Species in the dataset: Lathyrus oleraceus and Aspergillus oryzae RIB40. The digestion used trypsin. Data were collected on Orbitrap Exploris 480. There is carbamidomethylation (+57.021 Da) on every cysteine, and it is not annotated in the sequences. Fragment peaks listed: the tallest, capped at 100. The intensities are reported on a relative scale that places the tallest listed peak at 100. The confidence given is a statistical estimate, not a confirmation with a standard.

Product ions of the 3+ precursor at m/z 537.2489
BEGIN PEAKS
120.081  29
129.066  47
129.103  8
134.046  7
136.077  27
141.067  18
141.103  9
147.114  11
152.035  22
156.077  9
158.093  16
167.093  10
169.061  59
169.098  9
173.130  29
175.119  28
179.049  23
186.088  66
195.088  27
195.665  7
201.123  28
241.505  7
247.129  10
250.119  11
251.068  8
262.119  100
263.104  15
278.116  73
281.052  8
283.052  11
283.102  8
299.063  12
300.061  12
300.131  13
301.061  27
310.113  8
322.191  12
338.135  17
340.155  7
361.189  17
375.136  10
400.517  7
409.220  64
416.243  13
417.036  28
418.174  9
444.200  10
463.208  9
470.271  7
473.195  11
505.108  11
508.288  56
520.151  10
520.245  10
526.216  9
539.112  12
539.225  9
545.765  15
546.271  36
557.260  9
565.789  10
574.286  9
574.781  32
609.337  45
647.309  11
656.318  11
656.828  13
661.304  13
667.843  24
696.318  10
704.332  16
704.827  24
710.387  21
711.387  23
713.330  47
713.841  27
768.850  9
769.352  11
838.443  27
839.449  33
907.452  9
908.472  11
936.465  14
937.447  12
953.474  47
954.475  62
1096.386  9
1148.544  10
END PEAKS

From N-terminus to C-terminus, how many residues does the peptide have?
It has 15 residues.

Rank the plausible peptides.
GQNYGHN[Deamidated]GATTVSFR
How sure: 0.99

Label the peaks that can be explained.
120.081 [imm F], 136.077 [imm Y], 158.093 [a2], 169.061 [b2-NH3], 175.119 [y1], 186.088 [b2], 283.102 [b3-NH3], 300.131 [b3], 310.113 [internal-GHN[Deamidated]], 322.191 [y2], 409.220 [y3], 508.288 [y4], 545.765 [y10²⁺], 609.337 [y5], 710.387 [y6], 838.443 [y8], 953.474 [y9]

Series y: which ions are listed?
y1, y2, y3, y4, y5, y6, y8, y9 and y10.

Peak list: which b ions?
b2 and b3.

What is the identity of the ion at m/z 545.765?
For m/z 545.765, the assignment is y10²⁺: the last 10 residues (HNGATTVSFR), charge 2+.

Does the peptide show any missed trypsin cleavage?
No missed sites.